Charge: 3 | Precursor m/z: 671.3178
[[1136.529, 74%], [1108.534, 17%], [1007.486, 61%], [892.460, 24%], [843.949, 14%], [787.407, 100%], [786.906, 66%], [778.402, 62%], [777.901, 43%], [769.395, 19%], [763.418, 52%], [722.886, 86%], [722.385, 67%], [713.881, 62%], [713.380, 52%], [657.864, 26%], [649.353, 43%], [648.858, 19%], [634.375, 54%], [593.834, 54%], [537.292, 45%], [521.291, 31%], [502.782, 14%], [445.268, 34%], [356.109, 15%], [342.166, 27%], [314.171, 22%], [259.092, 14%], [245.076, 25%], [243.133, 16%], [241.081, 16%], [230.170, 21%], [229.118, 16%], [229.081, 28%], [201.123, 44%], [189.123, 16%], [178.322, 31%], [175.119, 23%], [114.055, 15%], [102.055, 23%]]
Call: [+42.0106]-ADLEEQLS[+79.9663]DEEK[+229.1629]VR (99%)
PTMs: acetylation on the N-terminus, phosphorylation on S8 and a TMT 6/10/11-plex tag on K12
Elemental formula: C78[13C]4H136N20[15N]O35P
Precursor error: -1.7 ppm
Share of listed intensity explained: 44%
Backbone bonds with an ion: 6 of 13
Organism: Mus musculus
Order not fixed by the main ion series: E4-S8, E10-V13
Ion assignments: 102.055 is immonium E, 114.055 is b1, 175.119 is y1, 229.081 is b2, 230.170 is tag ion, 314.171 is a3, 342.166 is b3, 445.268 is y5++, 502.782 is y6++, 537.292 is y7-H3PO4++, 593.834 is y8-H3PO4++, 657.864 is y9-H3PO4++, 722.385 is y10-H3PO4++, 722.886 is y10-H3PO4++ 13C, 786.906 is y11-H3PO4++, 787.407 is y11-H3PO4++ 13C

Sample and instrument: Organism(s): Mus musculus. Recorded for this sample: strain: C57BL/6J; material: quadriceps muscle; extract: TiO2 phosphopeptide enrichment (acetyl-lysine flow-through); sex: female; mixed groups: young, aged, aged + Corylin, pooled reference. Peptides were generated by digestion with trypsin. Analysis was carried out on Orbitrap Fusion Lumos.